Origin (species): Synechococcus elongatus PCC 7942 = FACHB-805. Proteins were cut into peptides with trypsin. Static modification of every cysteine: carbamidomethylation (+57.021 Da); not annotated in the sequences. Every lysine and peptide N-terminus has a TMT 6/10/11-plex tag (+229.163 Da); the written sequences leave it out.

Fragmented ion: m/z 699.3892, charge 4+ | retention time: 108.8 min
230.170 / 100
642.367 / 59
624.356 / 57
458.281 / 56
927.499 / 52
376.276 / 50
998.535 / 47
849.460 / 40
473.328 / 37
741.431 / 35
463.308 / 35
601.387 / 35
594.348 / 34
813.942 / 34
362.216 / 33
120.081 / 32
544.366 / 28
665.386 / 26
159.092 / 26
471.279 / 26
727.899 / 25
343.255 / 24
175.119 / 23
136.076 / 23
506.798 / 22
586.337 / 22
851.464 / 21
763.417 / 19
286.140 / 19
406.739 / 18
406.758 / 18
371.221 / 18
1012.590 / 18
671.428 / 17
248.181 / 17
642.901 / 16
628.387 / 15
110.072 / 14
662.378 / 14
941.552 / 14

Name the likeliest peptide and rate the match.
{"LDPSVADAVATAMKDWAMSK": "probable"}

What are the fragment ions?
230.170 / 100 tag ion
642.367 / 59 b4
624.356 / 57 b4-H2O
458.281 / 56 b2
927.499 / 52 b7
376.276 / 50 y1
998.535 / 47 b8
849.460 / 40 y11++
473.328 / 37 ?
741.431 / 35 b5
463.308 / 35 y2
601.387 / 35 ?
594.348 / 34 y3
813.942 / 34 y10++
362.216 / 33 ?
120.081 / 32 ?
544.366 / 28 ?
665.386 / 26 y4
159.092 / 26 Imm-W
471.279 / 26 ?
727.899 / 25 y8++
343.255 / 24 b1
175.119 / 23 ?
136.076 / 23 ?
506.798 / 22 ?
586.337 / 22 ?
851.464 / 21 y5
763.417 / 19 y9++
286.140 / 19 internal VAD
406.739 / 18 ?
406.758 / 18 ?
371.221 / 18 ?
1012.590 / 18 ?
671.428 / 17 ?
248.181 / 17 ?
642.901 / 16 ?
628.387 / 15 ?
110.072 / 14 ?
662.378 / 14 y7++
941.552 / 14 ?

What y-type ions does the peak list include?
y1, y2, y3, y4, y5, y7, y8, y9, y10 and y11.